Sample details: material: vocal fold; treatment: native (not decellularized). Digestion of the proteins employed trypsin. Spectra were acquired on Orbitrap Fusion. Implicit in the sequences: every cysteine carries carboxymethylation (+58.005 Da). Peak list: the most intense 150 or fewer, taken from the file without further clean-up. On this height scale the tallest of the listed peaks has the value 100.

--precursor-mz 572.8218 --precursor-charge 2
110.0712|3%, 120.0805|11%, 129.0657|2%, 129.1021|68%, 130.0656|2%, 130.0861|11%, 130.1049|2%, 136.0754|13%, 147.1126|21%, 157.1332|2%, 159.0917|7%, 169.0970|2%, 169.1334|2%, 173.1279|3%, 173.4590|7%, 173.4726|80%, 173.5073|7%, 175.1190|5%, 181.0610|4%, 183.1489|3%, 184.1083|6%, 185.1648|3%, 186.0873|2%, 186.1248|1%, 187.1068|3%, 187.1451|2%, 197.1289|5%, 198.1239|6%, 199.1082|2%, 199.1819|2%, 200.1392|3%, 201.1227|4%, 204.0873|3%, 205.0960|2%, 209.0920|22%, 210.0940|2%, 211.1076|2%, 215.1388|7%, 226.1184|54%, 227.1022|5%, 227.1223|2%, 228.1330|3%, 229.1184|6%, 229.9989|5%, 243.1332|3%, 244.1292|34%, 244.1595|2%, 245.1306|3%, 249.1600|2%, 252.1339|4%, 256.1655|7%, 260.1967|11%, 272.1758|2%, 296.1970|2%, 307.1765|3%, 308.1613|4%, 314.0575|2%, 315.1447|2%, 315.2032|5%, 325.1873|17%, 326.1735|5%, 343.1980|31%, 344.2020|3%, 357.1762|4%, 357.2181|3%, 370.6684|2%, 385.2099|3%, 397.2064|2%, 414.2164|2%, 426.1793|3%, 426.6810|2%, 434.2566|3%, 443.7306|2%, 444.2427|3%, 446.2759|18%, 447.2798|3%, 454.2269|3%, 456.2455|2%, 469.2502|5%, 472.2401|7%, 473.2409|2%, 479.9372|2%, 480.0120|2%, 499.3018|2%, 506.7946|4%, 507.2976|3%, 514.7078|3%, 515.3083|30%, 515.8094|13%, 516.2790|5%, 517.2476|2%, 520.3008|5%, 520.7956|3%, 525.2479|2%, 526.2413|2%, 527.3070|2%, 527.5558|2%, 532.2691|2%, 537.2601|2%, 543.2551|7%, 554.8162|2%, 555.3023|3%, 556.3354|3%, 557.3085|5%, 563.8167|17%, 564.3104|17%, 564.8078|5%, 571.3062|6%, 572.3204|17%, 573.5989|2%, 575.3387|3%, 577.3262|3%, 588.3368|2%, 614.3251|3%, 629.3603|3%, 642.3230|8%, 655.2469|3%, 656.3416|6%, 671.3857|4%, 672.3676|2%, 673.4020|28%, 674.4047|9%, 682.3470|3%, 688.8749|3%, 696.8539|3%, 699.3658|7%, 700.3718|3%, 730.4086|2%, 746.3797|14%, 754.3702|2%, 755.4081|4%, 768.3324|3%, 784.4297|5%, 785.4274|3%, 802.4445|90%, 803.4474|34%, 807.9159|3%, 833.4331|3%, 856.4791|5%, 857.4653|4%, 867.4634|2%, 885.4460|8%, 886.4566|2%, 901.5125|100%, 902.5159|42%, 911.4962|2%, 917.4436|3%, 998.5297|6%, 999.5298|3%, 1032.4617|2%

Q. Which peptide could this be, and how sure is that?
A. DKVEVQWLK
Match probability: 99%

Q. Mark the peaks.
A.
- y1, 147.1126
- y2, 260.1967
- y3, 446.2759
- y5, 673.4020
- y6, 802.4445
- y7, 901.5125
- y8²⁺, 515.3083
- b2, 244.1292
- b3, 343.1980
- b4, 472.2401
- b6, 699.3658
- b7, 885.4460
- b8, 998.5297
- y1-H2O, 129.1021
- y1-NH3, 130.0861
- y4-NH3, 557.3085
- y6-H2O, 784.4297
- y8-NH3²⁺, 506.7946
- b2-H2O, 226.1184
- b2-NH3, 227.1022
- b3-H2O, 325.1873
- b3-NH3, 326.1735
- b4-H2O, 454.2269
- b6-NH3, 682.3470
- a3, 315.2032
- a4, 444.2427
- prec-H2O²⁺, 563.8167
- prec-NH3²⁺, 564.3104
- int. VQ-CO, 200.1392
- int. VE-CO, 201.1227
- int. VE-H2O, 211.1076
- int. VQ, 228.1330
- int. VE, 229.1184
- int. QW, 315.1447
- int. EVQ, 357.1762
- int. VQW, 414.2164
- int. VEVQ, 456.2455
- int. EVQW, 543.2551
- immonium W, 159.0917
- y1-H2O isotope, 130.1049
- b2-H2O isotope, 227.1223
- b2 isotope, 245.1306
- b3 isotope, 344.2020
- y3 isotope, 447.2798
- b4 isotope, 473.2409
- y8-NH3²⁺ isotope, 507.2976
- y8²⁺ isotope, 515.8094
- prec-NH3²⁺ isotope, 564.8078
- y5 isotope, 674.4047
- b6 isotope, 700.3718
- y6-H2O isotope, 785.4274
- y6 isotope, 803.4474
- b7 isotope, 886.4566
- y7 isotope, 902.5159
- b8 isotope, 999.5298

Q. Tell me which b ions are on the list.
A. b2, b3, b4, b6, b7 and b8.